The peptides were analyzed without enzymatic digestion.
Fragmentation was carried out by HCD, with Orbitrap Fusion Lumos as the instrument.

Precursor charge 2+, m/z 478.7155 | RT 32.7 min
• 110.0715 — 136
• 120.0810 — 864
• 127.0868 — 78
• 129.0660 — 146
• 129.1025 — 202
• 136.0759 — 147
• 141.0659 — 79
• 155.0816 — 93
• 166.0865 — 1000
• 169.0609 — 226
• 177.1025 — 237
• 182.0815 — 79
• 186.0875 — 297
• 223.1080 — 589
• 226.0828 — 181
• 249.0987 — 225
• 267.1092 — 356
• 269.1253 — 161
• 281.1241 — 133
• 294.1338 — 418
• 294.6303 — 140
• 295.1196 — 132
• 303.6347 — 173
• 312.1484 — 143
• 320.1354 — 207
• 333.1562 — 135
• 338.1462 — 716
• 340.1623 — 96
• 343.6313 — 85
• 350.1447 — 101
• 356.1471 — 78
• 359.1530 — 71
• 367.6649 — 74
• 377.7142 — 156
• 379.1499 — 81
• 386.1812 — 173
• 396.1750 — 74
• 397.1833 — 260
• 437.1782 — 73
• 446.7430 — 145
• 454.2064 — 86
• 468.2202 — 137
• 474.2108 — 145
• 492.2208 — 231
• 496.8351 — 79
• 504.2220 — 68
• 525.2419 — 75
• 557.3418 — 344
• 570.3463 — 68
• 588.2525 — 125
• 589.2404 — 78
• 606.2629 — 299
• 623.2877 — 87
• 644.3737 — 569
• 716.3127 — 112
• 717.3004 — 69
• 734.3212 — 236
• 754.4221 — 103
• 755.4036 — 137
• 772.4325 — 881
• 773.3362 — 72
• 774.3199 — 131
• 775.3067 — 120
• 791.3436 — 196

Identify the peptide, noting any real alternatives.
* EHAPGNQGF (prob. 0.99)

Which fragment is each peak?
imm. H (110.0715), imm. F (120.0810), int(PG-CO) (127.0868), int(PG) (155.0816), y(1) (166.0865), int(QG) (186.0875), y(2) (223.1080), b(2)-H2O (249.0987), b(2) (267.1092), int(PGN) (269.1253), b(6)-H2O(2+) (294.6303), b(6)-NH3(2+) (295.1196), b(6)(2+) (303.6347), b(3)-H2O (320.1354), y(3)-H2O (333.1562), b(3) (338.1462), int(APGN) (340.1623), b(7)-NH3(2+) (359.1530), b(7)(2+) (367.6649), b(8)(2+) (396.1750), int(PGNQ) (397.1833), int(PGNQG) (454.2064), b(5)-H2O (474.2108), b(5) (492.2208), b(6)-H2O (588.2525), b(6)-NH3 (589.2404), b(6) (606.2629), b(7)-H2O (716.3127), b(7)-NH3 (717.3004), b(7) (734.3212), b(8)-H2O (773.3362), b(8)-NH3 (774.3199), b(8) (791.3436)